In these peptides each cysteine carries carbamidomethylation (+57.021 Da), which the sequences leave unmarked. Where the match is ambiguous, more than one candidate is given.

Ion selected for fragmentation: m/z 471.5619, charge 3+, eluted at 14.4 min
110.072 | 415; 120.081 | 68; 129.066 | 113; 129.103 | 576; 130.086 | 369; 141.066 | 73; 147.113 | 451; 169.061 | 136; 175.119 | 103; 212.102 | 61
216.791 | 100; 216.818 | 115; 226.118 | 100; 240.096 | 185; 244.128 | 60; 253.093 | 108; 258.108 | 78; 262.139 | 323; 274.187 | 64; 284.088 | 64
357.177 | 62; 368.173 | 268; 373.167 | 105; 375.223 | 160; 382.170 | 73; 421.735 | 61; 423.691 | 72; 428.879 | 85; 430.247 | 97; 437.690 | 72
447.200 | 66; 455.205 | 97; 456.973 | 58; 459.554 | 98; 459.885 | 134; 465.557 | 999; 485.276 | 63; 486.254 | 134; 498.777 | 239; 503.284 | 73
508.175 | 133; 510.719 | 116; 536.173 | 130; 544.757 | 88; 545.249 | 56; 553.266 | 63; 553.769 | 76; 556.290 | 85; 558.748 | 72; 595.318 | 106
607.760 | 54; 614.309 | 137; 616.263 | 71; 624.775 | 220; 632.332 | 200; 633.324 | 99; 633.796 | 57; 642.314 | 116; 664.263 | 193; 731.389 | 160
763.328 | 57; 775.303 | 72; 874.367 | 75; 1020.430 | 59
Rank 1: EGDDHKVEQLDK
ID confidence: very strong, 99%
Error: +4.2 ppm | Intensity explained: 65% | Termini: one end was not made by the enzyme
Peaks accounted for:
465.557  parent-H2O³⁺
129.103  y1-H2O
147.113  y1
110.072  imm H
130.086  y1-NH3
262.139  y2
498.777  y8²⁺
624.775  b11-H2O²⁺
664.263  b6-H2O
240.096  internal EQ-H2O
731.389  y6
375.223  y3
614.309  y5-H2O
169.061  b2-H2O
486.254  y4-NH3
536.173  b5-H2O
510.719  b9-H2O²⁺
642.314  y11²⁺
253.093  internal DH
430.247  y7²⁺
556.290  y9²⁺
258.108  internal EQ
503.284  y4
382.170  b7-H2O²⁺
284.088  b3-H2O
485.276  y4-H2O
357.177  internal VEQ
421.735  y7-NH3²⁺
244.128  y2-H2O
1020.430  b9-H2O

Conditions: Species sampled: Homo sapiens. Peptides were produced with trypsin as the protease. Setup: Q Exactive, HCD.